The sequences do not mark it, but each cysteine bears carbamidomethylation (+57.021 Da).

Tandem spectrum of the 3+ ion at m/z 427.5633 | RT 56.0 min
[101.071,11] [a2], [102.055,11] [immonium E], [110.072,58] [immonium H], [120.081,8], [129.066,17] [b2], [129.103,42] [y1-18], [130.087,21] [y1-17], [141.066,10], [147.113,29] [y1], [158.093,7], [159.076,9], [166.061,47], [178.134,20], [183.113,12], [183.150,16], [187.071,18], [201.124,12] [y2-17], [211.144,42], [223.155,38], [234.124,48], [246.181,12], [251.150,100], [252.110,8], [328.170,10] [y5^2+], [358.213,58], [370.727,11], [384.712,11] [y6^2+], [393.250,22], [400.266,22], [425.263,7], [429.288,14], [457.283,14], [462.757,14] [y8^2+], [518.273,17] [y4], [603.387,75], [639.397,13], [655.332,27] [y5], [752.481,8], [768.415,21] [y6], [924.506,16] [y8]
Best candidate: AGEVGVIHNWAK
How sure: high, 99%
Other possibilities: n/a
PTMs: none
Calculated monoisotopic mass: 1279.6673 Da
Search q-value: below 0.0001
Organism: Helicobacter cinaedi
Measured neutral mass: 1279.668 Da
Order not shown by the fragments: A1-G2, E3-V4, G5-V6, N9-A11

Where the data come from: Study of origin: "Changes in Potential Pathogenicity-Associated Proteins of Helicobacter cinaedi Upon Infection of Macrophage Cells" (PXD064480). The analysed material came from Helicobacter cinaedi CCUG 18818 = ATCC BAA-847. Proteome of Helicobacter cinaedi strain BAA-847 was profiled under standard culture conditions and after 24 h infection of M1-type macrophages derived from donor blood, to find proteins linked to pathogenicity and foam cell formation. Conditions of this sample: strain: ATCC BAA-847. enzyme=trypsin. Mass spectrometer: Q Exactive HF.